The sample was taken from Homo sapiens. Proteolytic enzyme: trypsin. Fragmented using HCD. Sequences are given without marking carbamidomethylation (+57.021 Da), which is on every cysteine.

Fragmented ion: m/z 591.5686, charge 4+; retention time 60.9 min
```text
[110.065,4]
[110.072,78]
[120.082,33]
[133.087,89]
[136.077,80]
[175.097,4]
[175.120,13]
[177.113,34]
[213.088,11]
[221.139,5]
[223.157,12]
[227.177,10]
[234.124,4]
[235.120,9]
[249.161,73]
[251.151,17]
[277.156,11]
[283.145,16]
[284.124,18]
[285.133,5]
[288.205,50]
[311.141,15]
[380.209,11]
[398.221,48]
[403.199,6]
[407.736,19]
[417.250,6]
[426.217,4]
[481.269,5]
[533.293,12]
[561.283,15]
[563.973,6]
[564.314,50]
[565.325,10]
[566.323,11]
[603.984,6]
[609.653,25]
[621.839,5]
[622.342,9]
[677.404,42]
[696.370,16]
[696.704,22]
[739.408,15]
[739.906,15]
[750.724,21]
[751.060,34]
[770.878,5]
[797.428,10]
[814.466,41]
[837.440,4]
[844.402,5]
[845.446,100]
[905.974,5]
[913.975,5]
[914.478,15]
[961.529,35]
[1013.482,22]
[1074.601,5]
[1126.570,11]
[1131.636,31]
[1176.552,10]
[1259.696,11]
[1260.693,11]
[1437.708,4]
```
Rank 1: IYFLHPDAFQGLFHLFELR
Certainty: 99%
Modifications: none
Chemical formula: C117H163N27O26
Monoisotopic mass: 2362.2263 Da
Matched intensity: 78%
Protein match: Toll-like receptor 5 (TLR5, O60602)
Protein positions: 107-125
Taxon: Homo sapiens
Order not fixed by the main ion series: F3-L4, P6-D7, A8-F9, G11-L12
Peak labels: 175.120 -> y1 | 288.205 -> y2 | 417.250 -> y3 | 564.314 -> y4 | 677.404 -> y5 | 814.466 -> y6 | 407.736 -> y6 2+ | 961.529 -> y7 | 481.269 -> y7 2+ | 1131.636 -> y9 | 566.323 -> y9 2+ | 1259.696 -> y10 | 739.408 -> y12 2+ | 845.446 -> y14 2+ | 563.973 -> y14 3+ | 913.975 -> y15 2+ | 609.653 -> y15 3+ | 696.370 -> y17 3+ | 750.724 -> y18 3+ | 277.156 -> b2 | 797.428 -> y6-NH3 | 621.839 -> y10-NH3 2+ | 249.161 -> a2 | 213.088 -> PD internal | 223.157 -> LH-CO internal | 235.120 -> HP internal | 251.151 -> LH internal | 283.145 -> YF-CO internal | 284.124 -> PDA internal | 285.133 -> FH internal | 311.141 -> YF internal | 398.221 -> FLH internal | 561.283 -> YFLH internal | 110.072 -> imm H | 120.082 -> imm F | 136.077 -> imm Y | 696.704 -> y17 3+ M+1 | 739.906 -> y12 2+ M+1 | 751.060 -> y18 3+ M+1 | 1260.693 -> y10 M+1